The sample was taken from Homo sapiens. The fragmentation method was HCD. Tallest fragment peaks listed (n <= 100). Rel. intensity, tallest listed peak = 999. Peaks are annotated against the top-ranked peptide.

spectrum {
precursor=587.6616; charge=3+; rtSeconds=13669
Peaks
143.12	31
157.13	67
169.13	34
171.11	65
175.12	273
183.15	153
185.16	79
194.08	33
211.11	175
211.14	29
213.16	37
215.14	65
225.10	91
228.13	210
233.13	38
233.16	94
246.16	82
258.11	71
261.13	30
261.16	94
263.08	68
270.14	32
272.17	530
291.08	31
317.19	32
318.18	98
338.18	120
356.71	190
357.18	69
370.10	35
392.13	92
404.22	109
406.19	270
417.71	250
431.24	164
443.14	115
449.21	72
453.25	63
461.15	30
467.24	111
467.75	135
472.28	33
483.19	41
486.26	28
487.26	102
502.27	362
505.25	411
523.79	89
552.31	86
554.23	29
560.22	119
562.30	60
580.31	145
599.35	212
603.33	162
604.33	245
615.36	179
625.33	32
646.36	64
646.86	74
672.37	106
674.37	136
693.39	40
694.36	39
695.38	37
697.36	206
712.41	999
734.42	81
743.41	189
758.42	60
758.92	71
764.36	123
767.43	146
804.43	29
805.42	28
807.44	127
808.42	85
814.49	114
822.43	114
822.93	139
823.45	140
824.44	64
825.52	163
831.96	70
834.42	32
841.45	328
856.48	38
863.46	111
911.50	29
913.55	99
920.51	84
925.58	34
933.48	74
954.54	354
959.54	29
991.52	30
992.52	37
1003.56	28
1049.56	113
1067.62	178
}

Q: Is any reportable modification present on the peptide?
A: No modifications to list.

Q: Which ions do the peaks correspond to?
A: y1 +R 175.12 | y2 +A 246.16 | y3 +A 317.19 | y4 +N 431.24 | y5 +A 502.27 | y6 +L 615.36 | y7 +P 712.41 | y7++ 356.71 | y8 +E 841.45 | y9 +I 954.54 | y10 +L 1067.62 | y12++ +SH 646.36 | y14++ +EI 767.43 | b2 +VQ 228.13 | b3 +E 357.18 | b7 807.44 | b7++ 404.22 | b8 +I 920.51 | b9 +E 1049.56 | b14++ 758.42 | y7-NH3 695.38 | y8-H2O 823.45 | y14-NH3++ 758.92 | y15-NH3++ 822.93 | b2-NH3 211.11 | int(PL-CO) 183.15 | int(PL) 211.14 | int(SH) 225.10 | int(QE) 258.11 | int(ISH) 338.18 | y12++ M+1 646.86

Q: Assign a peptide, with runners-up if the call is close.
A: VQEISHLIEPLANAAR
Confidence: 99%
Next best: none found